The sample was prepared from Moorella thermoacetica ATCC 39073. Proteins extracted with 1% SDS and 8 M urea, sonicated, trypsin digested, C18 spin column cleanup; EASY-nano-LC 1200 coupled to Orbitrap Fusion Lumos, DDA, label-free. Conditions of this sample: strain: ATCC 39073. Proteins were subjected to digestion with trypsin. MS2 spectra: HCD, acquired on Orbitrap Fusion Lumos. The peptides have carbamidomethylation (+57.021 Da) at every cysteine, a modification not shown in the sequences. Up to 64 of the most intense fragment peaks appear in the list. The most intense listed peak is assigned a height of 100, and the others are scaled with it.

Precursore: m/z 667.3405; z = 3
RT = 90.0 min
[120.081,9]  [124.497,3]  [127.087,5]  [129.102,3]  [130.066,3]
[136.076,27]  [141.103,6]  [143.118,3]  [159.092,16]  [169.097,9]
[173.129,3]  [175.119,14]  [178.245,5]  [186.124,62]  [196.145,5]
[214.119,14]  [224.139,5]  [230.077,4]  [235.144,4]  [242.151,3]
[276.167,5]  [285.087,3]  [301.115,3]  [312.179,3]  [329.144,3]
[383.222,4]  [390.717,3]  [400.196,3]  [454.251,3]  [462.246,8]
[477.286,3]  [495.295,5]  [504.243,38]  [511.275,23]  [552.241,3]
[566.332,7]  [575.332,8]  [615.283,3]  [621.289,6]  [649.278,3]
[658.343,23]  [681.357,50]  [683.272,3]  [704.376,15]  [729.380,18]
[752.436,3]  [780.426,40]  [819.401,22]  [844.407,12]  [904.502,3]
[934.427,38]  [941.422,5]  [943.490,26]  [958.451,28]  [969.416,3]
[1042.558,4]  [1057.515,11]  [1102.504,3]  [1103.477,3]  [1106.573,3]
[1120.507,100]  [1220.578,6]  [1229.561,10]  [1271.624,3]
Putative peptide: QLAS(-18.01)LADVYVNDAFGAAHR
Conf.: 65%
Other possibilities: QLASLAD(-18.01)VYVNDAFGAAHR - 20%; none of these - 15%
The fragments leave the site open.
Fragment annotation, taking the likeliest candidate: y1 175.119, y2 312.179, y4 454.251, y5 511.275, y6 658.343, y7 729.380, y8 844.407, y9 958.451, y10 1057.515, y11 1220.578, b2 242.151, b5 495.295, b6 566.332, b7 681.357, b8 780.426, b9 943.490, b10 1042.558, b12 1271.624, y9-NH3 941.422, b2-H2O 224.139, b5-H2O 477.286, a8 752.436, internal VN-CO 186.124, internal VN 214.119, internal ND 230.077, internal NDA 301.115, internal VND 329.144, Imm-F 120.081, Imm-Y 136.076